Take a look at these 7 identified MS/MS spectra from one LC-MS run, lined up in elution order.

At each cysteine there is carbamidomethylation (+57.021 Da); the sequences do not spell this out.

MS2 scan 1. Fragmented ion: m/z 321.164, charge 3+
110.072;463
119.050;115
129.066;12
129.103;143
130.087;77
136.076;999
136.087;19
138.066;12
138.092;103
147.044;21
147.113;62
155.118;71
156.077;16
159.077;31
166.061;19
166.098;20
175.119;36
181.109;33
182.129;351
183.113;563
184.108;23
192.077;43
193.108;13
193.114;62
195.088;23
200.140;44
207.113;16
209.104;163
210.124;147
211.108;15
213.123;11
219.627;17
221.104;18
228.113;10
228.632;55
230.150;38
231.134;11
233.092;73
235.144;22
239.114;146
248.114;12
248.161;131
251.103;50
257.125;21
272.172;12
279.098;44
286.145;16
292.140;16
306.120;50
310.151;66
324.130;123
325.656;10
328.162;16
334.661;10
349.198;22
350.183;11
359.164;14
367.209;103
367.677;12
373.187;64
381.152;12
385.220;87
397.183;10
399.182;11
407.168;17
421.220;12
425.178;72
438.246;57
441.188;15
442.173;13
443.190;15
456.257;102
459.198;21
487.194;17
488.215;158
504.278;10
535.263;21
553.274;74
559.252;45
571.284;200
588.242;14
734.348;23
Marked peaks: y1 (147.11); y2 (248.16); y3 (385.22); y3(2+) (193.11); y4 (456.26); y4(2+) (228.63); y5 (571.28); y5(2+) (286.15); y6 (734.35); y6(2+) (367.68); y1-H2O (129.10); y1-NH3 (130.09); y2-H2O (230.15); y2-NH3 (231.13); y3-H2O (367.21); y3-H2O(2+) (184.11); y4-H2O (438.25); y4-H2O(2+) (219.63); y5-H2O (553.27); y6-NH3(2+) (359.16); b2-H2O (210.12); b2-NH3 (211.11); b3-H2O (373.19); b4-H2O (488.22); b5-H2O (559.25); b7-H2O(2+) (399.18); a2 (200.14); int(AH-CO) (181.11); int(AH) (209.10); int(HT-H2O) (221.10); int(HT) (239.11); int(YD-CO) (251.10); int(YD) (279.10); int(AHT-H2O) (292.14); int(AHT) (310.15); int(DAH) (324.13); int(DAHT) (425.18); int(YDAH) (487.19); immonium H (110.07); immonium Y (136.08)
Proposed peptide: QVYDAHTK (confident, 99%)
Molecular formula: C42H64N12O14
Share of listed intensity explained: 68%
Protein's organism: Mus musculus
Measured neutral mass: 960.470 Da
Order not shown by the fragments: Q1-V2

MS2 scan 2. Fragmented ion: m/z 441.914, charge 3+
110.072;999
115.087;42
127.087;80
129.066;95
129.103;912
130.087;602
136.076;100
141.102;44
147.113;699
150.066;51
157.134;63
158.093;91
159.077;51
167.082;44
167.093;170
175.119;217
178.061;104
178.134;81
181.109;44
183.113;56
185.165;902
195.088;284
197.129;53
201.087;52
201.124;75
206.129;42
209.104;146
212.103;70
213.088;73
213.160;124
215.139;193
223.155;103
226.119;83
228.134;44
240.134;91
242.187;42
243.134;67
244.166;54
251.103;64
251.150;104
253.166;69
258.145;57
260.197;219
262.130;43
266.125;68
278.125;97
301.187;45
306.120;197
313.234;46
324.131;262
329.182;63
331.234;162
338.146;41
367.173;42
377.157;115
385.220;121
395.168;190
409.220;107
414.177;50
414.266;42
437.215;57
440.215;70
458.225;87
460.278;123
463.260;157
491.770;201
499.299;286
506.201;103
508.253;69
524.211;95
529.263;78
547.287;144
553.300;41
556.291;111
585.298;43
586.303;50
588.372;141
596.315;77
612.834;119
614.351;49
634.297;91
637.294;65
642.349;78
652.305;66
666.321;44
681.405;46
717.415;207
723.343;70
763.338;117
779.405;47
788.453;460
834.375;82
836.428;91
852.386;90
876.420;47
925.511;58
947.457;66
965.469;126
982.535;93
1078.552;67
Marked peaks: y1 (147.11); y2 (260.20); y3 (331.23); y4 (460.28); y5 (588.37); y6 (717.42); y7 (788.45); y8 (925.51); y8(2+) (463.26); y9 (982.54); y9(2+) (491.77); y10(2+) (556.29); y11(2+) (612.83); b2 (213.16); y1-H2O (129.10); y1-NH3 (130.09); y2-H2O (242.19); y10-H2O(2+) (547.29); a2 (185.17); int(GH-CO) (167.09); int(HA-CO) (181.11); int(GH) (195.09); int(AE) (201.09); int(HA) (209.10); int(LE-CO) (215.14); int(EK-H2O) (240.13); int(LE) (243.13); int(EK) (258.15); int(GHA) (266.13); int(EGH-H2O) (306.12); int(EGH) (324.13); int(AEK) (329.18); int(HAE) (338.15); int(EGHA) (395.17); int(LEGH) (437.22); int(AEKE) (458.23); immonium H (110.07)
Proposed peptide: VLEGHAEKEALK (confident, 99%)
Molecular formula: C58H98N16O19
Share of listed intensity explained: 64%
Protein's organism: Mus musculus
Measured neutral mass: 1322.720 Da
Order not shown by the fragments: none

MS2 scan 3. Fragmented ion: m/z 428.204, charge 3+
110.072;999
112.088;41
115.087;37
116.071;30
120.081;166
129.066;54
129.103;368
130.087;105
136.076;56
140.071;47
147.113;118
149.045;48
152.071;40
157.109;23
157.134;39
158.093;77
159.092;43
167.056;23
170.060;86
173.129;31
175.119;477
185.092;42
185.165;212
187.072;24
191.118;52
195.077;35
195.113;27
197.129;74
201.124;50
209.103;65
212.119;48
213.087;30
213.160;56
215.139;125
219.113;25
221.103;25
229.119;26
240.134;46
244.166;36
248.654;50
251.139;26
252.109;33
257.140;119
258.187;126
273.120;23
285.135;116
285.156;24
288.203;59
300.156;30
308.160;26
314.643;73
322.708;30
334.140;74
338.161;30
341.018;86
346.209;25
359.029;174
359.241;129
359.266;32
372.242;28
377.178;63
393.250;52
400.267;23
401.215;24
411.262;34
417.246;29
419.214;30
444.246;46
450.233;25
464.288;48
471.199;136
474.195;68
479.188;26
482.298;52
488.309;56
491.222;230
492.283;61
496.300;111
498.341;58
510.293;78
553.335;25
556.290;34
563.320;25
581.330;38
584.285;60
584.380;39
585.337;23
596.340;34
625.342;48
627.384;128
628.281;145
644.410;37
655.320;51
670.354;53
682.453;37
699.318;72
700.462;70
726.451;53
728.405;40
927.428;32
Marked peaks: y1 (175.12); y3 (377.18); y4 (491.22); y5 (628.28); y5(2+) (314.64); y6 (699.32); y8 (927.43); b2 (285.14); b4 (471.20); b5 (584.29); b6 (655.32); y1-H2O (157.11); y1-NH3 (158.09); y2-NH3 (273.12); y4-NH3 (474.20); b3-H2O (338.16); a2 (257.14); a5 (556.29); int(ADL) (300.16); int(FAD) (334.14); immonium H (110.07); immonium R-NH3 (112.09); immonium F (120.08)
Proposed peptide: HFADLAHNSDR (confident, 99%)
Molecular formula: C54H79N19O18
Share of listed intensity explained: 42%
Protein's organism: Mus musculus
Measured neutral mass: 1281.590 Da
Order not shown by the fragments: H1-F2, S9-D10

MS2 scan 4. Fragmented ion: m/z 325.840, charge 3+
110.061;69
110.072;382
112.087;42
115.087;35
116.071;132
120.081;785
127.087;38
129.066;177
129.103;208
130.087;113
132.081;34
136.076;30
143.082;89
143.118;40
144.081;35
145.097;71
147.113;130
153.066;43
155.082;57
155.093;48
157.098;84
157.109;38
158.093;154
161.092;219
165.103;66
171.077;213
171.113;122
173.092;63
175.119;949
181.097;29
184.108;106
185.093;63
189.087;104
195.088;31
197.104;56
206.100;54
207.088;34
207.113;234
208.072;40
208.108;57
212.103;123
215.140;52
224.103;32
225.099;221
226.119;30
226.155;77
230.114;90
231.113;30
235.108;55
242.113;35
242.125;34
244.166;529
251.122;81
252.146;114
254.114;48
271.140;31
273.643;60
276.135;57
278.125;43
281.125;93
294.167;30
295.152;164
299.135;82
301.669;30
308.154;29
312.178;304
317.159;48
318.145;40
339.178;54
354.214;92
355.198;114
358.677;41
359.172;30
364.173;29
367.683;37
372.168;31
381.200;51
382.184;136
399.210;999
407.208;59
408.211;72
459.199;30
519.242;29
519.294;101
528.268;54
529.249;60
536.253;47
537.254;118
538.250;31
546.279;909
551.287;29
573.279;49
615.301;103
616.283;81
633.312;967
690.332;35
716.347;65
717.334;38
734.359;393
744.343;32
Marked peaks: y1 (175.12); y2 (312.18); y3 (399.21); y4 (546.28); y4(2+) (273.64); y5 (633.31); y5(2+) (317.16); y6 (734.36); y6(2+) (367.68); b2 (171.11); y1-H2O (157.11); y1-NH3 (158.09); y2-H2O (294.17); y2-NH3 (295.15); y3-H2O (381.20); y3-NH3 (382.18); y4-H2O (528.27); y4-NH3 (529.25); y5-H2O (615.30); y5-NH3 (616.28); y5-H2O(2+) (308.15); y6-H2O (716.35); y6-NH3 (717.33); y6-H2O(2+) (358.68); y6-NH3(2+) (359.17); a2 (143.12); int(GA) (129.07); int(AT-CO) (145.10); int(AT-H2O) (155.08); int(TS-CO) (161.09); int(TS-H2O) (171.08); int(AT) (173.09); int(TS) (189.09); int(SH-CO) (197.10); int(SH-H2O) (207.09); int(SF-CO) (207.11); int(GAT-H2O) (212.10); int(SH) (225.10); int(GAT) (230.11); int(SF) (235.11); int(FSH) (372.17); int(SFSH) (459.20); immonium H (110.07); immonium R-NH3 (112.09); immonium F (120.08)
Proposed peptide: IGATSFSHR (confident, 99%)
Molecular formula: C42H66N14O13
Share of listed intensity explained: 70%
Protein's organism: Mus musculus
Measured neutral mass: 974.498 Da
Order not shown by the fragments: I1-G2

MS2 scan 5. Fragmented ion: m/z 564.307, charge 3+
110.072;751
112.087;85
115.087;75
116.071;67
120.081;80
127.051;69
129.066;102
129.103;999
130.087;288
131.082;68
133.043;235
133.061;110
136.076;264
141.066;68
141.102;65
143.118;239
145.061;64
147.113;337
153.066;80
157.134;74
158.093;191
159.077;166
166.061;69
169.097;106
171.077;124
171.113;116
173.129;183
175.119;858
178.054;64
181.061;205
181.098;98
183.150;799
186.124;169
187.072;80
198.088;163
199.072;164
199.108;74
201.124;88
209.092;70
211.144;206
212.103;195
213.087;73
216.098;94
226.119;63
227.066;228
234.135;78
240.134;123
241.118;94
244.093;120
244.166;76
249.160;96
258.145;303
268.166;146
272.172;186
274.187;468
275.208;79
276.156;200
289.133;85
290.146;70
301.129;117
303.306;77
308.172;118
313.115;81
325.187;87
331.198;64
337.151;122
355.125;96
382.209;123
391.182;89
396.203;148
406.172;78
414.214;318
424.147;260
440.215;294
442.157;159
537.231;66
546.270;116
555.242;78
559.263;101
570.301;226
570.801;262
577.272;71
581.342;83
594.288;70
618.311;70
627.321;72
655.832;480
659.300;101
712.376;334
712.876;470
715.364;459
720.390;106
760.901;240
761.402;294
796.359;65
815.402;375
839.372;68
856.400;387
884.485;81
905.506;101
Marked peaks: y1 (175.12); y2 (290.15); y8 (815.40); y11(2+) (570.30); y12(2+) (627.32); y13(2+) (655.83); y14(2+) (712.38); y15(2+) (760.90); b2 (171.11); b3 (268.17); y1-NH3 (158.09); y12-H2O(2+) (618.31); a2 (143.12); immonium R-NH3 (112.09); y11(2+) 13C (570.80); y14(2+) 13C (712.88); y15(2+) 13C (761.40)
Proposed peptide: VAPLGNPARPAAGQTDR (confident, 99%)
Molecular formula: C71H119N25O23
Share of listed intensity explained: 25%
Protein's organism: Mus musculus
Measured neutral mass: 1689.899 Da
Order not shown by the fragments: V1-A2, P7-R9, P10-T15

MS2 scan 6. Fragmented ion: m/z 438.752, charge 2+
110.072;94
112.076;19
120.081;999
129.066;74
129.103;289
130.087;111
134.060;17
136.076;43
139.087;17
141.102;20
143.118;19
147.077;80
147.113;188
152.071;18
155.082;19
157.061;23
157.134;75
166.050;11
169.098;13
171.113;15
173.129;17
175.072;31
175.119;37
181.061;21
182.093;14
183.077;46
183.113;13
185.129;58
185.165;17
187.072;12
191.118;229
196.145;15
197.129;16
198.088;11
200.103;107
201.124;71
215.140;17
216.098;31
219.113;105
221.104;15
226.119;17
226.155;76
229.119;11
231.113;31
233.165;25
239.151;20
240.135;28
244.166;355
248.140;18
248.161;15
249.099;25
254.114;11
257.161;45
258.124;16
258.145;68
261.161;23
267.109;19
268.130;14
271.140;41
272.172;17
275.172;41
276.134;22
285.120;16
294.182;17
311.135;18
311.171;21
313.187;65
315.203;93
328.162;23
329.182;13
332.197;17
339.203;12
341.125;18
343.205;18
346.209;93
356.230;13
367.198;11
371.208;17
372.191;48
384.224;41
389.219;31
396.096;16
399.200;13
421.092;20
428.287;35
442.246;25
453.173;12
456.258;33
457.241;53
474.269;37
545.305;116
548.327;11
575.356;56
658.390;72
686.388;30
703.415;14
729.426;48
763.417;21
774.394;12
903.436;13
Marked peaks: y1 (147.11); y2 (275.17); y3 (346.21); y4 (474.27); y5 (545.31); y6 (658.39); y7 (729.43); b2 (219.11); b3 (332.20); y1-H2O (129.10); y1-NH3 (130.09); y2-H2O (257.16); y2-NH3 (258.15); y3-NH3 (329.18); y4-H2O (456.26); y4-NH3 (457.24); a2 (191.12); int(AL-CO) (157.13); int(AL) (185.13); int(AQ) (200.10); int(AQA) (271.14); int(LAQ) (313.19); int(QAQ) (328.16); int(ALAQ) (384.22); int(AQAQ) (399.20); immonium F (120.08)
Proposed peptide: FALAQAQK (confident, 99%)
Molecular formula: C40H65N11O11
Share of listed intensity explained: 57%
Measured neutral mass: 875.489 Da
Order not shown by the fragments: none
Another precursor seems to contribute: SSQFLAPK [z=2] - b2 (175.07); y2 (244.17); y3 (315.20); y4 (428.29); y5 (575.36); y6 (703.42)

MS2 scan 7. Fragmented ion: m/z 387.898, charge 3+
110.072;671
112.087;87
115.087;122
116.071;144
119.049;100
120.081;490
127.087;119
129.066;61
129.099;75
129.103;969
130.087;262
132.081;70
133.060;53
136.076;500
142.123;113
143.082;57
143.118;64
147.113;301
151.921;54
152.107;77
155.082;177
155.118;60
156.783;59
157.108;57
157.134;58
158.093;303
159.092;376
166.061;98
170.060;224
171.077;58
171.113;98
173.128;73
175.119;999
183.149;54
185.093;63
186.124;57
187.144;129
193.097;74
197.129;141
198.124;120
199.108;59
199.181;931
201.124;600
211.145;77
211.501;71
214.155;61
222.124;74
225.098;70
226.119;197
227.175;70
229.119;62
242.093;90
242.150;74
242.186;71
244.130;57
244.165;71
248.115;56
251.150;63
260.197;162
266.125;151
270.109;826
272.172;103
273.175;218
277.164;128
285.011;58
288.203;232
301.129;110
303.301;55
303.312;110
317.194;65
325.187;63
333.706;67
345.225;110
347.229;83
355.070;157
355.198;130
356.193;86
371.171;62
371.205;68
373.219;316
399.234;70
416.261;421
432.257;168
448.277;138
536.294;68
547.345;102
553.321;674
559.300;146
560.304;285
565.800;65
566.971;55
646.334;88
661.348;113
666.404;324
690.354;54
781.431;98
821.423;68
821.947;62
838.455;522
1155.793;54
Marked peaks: y1 (175.12); y2 (288.20); y3 (416.26); y4 (553.32); y4(2+) (277.16); y5 (666.40); y5(2+) (333.71); y6 (781.43); y7 (838.46); b2 (227.18); y1-H2O (157.11); y1-NH3 (158.09); y3-NH3 (399.23); y4-NH3 (536.29); y7-NH3 (821.42); a2 (199.18); int(PGD) (270.11); immonium H (110.07); immonium R-NH3 (112.09)
Proposed peptide: LLPGDIHQIR (confident, 99%)
Molecular formula: C52H88N16O14
Share of listed intensity explained: 38%
Protein's organism: Mus musculus
Measured neutral mass: 1160.672 Da
Order not shown by the fragments: none

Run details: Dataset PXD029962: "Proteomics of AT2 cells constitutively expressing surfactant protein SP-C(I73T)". Organism of origin: Mus musculus. The sample: strain: C57BL/6J; material: isolated lung alveolar type 2 cells; genotype: Sftpc I73T knock-in with Emc3 deletion in AT2 cells (I73T/CreERT;Emc3 flox/flox). Digestion enzyme: trypsin. The measurements used Q Exactive HF as the mass spectrometer and HCD for fragmentation.